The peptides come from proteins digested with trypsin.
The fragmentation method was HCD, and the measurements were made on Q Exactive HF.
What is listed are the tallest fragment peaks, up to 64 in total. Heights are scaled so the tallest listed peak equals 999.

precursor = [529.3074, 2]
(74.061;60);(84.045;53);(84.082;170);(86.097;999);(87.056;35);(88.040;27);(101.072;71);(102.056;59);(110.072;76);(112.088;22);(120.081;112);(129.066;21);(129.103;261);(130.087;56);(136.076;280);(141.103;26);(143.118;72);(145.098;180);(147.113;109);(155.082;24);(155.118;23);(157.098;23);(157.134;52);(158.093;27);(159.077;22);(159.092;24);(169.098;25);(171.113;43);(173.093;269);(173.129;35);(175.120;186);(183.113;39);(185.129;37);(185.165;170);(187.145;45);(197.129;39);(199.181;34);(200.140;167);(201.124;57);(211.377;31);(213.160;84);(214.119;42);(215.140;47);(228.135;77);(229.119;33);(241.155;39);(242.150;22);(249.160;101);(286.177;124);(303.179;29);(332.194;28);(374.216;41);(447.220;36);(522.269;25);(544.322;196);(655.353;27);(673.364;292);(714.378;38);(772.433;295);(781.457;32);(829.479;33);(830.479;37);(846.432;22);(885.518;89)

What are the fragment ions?
74.06  a1
84.05  Imm-E-H2O
86.10  Imm-L/I
101.07  Imm-Q
102.06  Imm-E
112.09  Imm-R-NH3
143.12  internal GL-CO
145.10  a2
155.08  b2-H2O
157.13  internal AI-CO
158.09  y1-NH3
171.11  internal GL
173.09  b2
175.12  y1
185.13  internal AI
185.17  internal IV-CO
201.12  internal VE-CO
213.16  internal IV
229.12  internal VE
242.15  internal GLA
286.18  b3
303.18  y2
374.22  y3
544.32  y5
655.35  y6-H2O
673.36  y6
772.43  y7
885.52  y8

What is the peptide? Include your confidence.
TAIVEGLAQR, 0.99

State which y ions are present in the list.
y1, y2, y3, y5, y6, y7 and y8.

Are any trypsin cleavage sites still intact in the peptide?
The peptide contains none.